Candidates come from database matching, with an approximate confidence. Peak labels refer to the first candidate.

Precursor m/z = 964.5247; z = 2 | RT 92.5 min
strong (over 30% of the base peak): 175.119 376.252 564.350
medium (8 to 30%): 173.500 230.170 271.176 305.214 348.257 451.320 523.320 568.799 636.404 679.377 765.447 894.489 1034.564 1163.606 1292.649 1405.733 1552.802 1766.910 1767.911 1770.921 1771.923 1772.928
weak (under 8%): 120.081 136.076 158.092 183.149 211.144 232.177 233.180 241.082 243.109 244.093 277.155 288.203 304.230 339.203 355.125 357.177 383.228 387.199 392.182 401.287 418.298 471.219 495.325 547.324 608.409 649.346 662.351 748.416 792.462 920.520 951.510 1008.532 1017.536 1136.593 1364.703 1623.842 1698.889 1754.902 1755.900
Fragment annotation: 175.119 y1 | 288.203 y2 | 401.287 y3 | 564.350 y4 | 679.377 y5 | 792.462 y6 | 920.520 y7 | 1034.564 y8 | 1163.606 y9 | 1292.649 y10 | 1405.733 y11 | 1552.802 y12 | 376.252 b1 | 523.320 b2 | 636.404 b3 | 765.447 b4 | 894.489 b5 | 1008.532 b6 | 1136.593 b7 | 1364.703 b9 | 158.092 y1-NH3 | 271.176 y2-NH3 | 547.324 y4-NH3 | 662.351 y5-NH3 | 1017.536 y8-NH3 | 348.257 a1 | 495.325 a2 | 608.409 a3 | 243.109 int. NQ | 244.093 int. EN | 277.155 int. YI | 357.177 int. QLD | 392.182 int. LDY | 471.219 int. NQLD | 120.081 F immonium | 136.076 Y immonium | 305.214 intact tag
Proposed peptides:
- [TMTpro]-AFLEENQLDYIIR (0.99)
PTMs: a TMTpro tag on the N-terminus; Calculated mass: 1927.0376 Da; Error: -1.4 ppm; Intensity explained: 70%; Backbone bonds with an ion: 12 of 12; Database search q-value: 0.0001; Measured neutral mass: 1927.035 Da

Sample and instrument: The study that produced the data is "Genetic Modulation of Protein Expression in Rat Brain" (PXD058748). The specimen is from Rattus norvegicus. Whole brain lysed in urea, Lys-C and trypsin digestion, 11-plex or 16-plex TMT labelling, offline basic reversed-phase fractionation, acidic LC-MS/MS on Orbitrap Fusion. Sample details: material: whole brain. Digestion was done with trypsin. Mass spectrometer Orbitrap Fusion, fragmentation HCD.